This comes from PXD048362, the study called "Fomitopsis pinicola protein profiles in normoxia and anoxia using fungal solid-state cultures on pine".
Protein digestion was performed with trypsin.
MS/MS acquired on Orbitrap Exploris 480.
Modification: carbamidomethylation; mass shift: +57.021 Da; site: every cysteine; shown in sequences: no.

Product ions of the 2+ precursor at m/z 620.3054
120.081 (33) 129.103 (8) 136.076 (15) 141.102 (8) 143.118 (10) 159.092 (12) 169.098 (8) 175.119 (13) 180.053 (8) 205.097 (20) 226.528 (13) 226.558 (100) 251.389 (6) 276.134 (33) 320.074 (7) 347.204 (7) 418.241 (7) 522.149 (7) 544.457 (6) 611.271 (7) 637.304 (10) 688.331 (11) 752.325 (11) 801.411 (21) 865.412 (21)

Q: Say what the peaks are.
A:
y1	175.119
y5	637.304
y6	752.325
y7	865.412
b2	205.097
b3	276.134
y6-64	688.331
y7-64	801.411
imm F	120.081

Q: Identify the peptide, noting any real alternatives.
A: FGAVLDM(+15.99)VTDR
Assignment confidence: 99%
Other contenders: none found

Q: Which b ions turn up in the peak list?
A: b2 and b3.

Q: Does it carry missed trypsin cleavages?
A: No site was missed.

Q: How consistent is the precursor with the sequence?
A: The theoretical value, m/z 620.3055, yields a relative error of -0.2 ppm.